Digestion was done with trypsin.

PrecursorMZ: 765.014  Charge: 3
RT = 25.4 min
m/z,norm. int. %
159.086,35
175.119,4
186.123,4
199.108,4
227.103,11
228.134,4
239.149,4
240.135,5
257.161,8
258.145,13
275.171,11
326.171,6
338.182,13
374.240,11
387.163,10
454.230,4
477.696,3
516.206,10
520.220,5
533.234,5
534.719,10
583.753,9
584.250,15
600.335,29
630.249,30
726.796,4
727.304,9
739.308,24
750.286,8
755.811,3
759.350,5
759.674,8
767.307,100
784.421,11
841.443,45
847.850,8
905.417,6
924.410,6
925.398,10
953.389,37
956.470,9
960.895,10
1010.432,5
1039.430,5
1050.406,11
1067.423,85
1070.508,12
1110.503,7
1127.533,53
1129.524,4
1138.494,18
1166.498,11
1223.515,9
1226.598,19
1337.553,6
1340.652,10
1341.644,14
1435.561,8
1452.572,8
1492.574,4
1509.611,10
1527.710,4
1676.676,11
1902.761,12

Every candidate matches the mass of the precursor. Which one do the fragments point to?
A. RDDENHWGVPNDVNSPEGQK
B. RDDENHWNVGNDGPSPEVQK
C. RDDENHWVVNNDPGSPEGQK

The answer is RDDENHWNVGNDGPSPEVQK, option B. Matched ions (b and y): 8 for A, 22 for B and 7 for C.

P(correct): 99%
Marked peaks:
y2: 275.17
y3: 374.24
y5: 600.34
y7: 784.42
y8: 841.44
y9: 956.47
y10: 1070.51
y11: 1127.53
y12: 1226.60
y13: 1340.65
b3: 387.16
b4: 516.21
b5: 630.25
b6: 767.31
b7: 953.39
b8: 1067.42
b9: 1166.50
b9++: 583.75
b10: 1223.52
b11: 1337.55
b12++: 726.80
b13: 1509.61
y2-H2O: 257.16
y2-NH3: 258.15
y11-NH3: 1110.50
b6-NH3: 750.29
b8-NH3: 1050.41
b12-NH3: 1435.56
b13-NH3: 1492.57
b15-NH3: 1676.68
b17-NH3: 1902.76
a6: 739.31
a8: 1039.43
internal PE-CO: 199.11
internal PE: 227.10
internal VQ: 228.13
internal PEV: 326.17
internal PEVQ: 454.23
y13 isotope: 1341.64